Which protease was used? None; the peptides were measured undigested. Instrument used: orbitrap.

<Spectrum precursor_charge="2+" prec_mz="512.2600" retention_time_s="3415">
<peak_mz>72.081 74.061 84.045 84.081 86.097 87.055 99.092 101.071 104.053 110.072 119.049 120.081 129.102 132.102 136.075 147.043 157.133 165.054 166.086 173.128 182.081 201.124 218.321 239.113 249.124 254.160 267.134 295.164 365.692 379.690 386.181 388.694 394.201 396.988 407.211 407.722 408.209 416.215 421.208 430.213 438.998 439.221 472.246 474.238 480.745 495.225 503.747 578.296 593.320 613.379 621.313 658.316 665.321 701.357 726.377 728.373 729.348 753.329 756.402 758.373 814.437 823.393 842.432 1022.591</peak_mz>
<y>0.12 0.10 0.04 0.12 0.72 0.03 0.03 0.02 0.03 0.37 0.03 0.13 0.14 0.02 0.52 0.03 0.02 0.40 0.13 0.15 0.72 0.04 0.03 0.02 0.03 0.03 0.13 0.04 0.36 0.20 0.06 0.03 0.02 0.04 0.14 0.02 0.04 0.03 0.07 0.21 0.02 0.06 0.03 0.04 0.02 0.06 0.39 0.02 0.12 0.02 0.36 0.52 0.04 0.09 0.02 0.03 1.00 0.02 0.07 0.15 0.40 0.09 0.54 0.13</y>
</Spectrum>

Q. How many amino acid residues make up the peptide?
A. It contains 9 residues.

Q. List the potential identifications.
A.
  SLDRADALY: 99%

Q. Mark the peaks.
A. 182.08 y(1), 295.16 y(2), 823.39 y(7), 201.12 b(2), 472.25 b(4), 658.32 b(6), 729.35 b(7), 842.43 b(8), 173.13 a(2), 701.36 a(7), 814.44 a(8), 503.75 parent-17^2, 86.10 imm. L/I, 136.08 imm. Y

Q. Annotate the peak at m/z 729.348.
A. Identity of m/z 729.348: b(7) - the first 7 residues (SLDRADA), charge 1+.

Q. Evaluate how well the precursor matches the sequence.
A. The m/z calculates to 512.2589, so the error is +2.1 ppm.